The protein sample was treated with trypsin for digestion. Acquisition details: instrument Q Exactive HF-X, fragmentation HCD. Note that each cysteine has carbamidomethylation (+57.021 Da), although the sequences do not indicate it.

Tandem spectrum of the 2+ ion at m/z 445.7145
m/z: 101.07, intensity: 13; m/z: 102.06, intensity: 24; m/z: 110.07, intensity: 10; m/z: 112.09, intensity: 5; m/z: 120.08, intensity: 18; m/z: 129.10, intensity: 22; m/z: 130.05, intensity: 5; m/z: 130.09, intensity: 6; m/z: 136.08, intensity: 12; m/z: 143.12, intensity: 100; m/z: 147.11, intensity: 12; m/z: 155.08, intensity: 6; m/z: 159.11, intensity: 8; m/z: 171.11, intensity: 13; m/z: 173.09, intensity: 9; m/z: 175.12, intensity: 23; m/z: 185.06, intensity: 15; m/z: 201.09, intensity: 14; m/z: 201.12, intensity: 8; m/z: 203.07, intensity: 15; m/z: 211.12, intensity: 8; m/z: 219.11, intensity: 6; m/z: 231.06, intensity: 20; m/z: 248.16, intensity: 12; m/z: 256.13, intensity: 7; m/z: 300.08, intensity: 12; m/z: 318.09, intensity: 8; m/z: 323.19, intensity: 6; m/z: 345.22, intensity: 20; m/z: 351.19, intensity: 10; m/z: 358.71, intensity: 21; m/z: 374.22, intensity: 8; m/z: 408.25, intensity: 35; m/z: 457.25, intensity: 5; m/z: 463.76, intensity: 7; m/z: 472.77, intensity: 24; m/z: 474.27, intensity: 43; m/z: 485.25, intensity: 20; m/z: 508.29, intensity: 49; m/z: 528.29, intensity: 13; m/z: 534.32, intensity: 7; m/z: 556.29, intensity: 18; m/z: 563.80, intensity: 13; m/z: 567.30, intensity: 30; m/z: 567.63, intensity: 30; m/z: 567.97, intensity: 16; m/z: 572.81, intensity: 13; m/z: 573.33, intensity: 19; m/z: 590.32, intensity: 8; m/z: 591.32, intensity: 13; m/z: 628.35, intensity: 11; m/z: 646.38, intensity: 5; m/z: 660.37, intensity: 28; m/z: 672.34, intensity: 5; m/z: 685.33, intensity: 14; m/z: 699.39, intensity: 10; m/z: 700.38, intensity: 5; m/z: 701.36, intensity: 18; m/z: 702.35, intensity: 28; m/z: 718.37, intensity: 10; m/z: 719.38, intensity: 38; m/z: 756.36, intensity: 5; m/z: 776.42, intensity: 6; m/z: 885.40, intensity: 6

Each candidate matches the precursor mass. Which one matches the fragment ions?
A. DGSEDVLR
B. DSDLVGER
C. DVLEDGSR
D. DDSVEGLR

It is D, DDSVEGLR. Count of matched b and y ions: 2 for A, 4 for B, 1 for C and 7 for D.

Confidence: very high
Peak identities: {"Imm-E": 102.06, "Imm-R-17": 112.09, "y1": 175.12, "a2": 203.07, "b2": 231.06, "b3-18": 300.08, "b3": 318.09, "y3": 345.22, "y4": 474.27, "y5": 573.33, "y6": 660.37}